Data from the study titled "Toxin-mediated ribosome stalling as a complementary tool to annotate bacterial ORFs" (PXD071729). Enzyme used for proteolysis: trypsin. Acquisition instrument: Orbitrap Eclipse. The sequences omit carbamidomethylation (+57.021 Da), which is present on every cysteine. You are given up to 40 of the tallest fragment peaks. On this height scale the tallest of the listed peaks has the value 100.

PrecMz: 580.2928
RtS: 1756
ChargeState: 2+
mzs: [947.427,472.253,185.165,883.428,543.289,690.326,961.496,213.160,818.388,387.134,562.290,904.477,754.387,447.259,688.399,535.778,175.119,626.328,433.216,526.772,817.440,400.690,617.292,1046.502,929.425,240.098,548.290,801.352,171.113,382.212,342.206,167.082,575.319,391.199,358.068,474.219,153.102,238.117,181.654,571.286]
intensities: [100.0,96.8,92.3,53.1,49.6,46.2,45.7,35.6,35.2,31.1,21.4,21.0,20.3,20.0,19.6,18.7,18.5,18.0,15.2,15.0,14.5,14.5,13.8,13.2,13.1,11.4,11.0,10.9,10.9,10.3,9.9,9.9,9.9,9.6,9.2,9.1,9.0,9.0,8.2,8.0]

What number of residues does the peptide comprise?
The peptide has 10 residues.

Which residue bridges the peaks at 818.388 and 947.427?
With a residue mass of 129.043, glutamate (E) matches the gap of 129.039.

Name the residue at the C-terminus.
Residue: arginine (R).

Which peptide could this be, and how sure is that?
- IVEQM(+15.99)APAER, probability 99%

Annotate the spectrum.
175.119 -> y1, 185.165 -> a2, 213.160 -> b2, 342.206 -> b3, 400.690 -> y7-H2O++, 472.253 -> y4, 474.219 -> y8++, 543.289 -> y5, 571.286 -> precursor-H2O++, 617.292 -> b5, 626.328 -> y6-CH4SO, 690.326 -> y6, 754.387 -> y7-CH4SO, 801.352 -> y7-NH3, 818.388 -> y7, 883.428 -> y8-CH4SO, 929.425 -> y8-H2O, 947.427 -> y8, 1046.502 -> y9

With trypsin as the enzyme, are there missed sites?
None were missed.